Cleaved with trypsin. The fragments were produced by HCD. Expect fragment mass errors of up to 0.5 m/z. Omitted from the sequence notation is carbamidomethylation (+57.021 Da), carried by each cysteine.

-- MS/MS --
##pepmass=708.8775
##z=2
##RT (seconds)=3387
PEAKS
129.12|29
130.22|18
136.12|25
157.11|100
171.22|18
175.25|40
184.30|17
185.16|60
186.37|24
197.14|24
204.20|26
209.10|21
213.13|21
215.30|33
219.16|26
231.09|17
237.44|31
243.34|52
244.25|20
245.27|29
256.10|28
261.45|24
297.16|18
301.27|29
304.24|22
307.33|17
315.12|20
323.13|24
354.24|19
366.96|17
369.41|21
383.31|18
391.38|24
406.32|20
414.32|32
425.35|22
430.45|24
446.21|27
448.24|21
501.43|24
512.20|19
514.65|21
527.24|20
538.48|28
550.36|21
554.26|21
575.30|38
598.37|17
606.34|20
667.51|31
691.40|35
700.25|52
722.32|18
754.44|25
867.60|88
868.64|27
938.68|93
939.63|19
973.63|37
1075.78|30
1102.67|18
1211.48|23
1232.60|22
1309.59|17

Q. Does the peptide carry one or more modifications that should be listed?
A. Modifications to report: none.

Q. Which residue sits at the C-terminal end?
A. R, that is, arginine.

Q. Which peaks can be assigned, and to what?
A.
imm Y: 136.12
y1: 175.25
a2: 215.30
b2: 243.34
y2: 304.24
y9 2+: 538.48
b5: 550.36
y5: 667.51
prec-H2O 2+: 700.25
y6: 754.44
y7: 867.60
y7 iso1: 868.64
y8: 938.68
y8 iso1: 939.63
y9: 1075.78

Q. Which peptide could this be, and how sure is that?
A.
  ELVHAISYTVER, 0.99

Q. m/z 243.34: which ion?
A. The ion b2 accounts for m/z 243.34: the first 2 residues (EL), charge 1+.

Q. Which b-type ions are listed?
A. b2 and b5.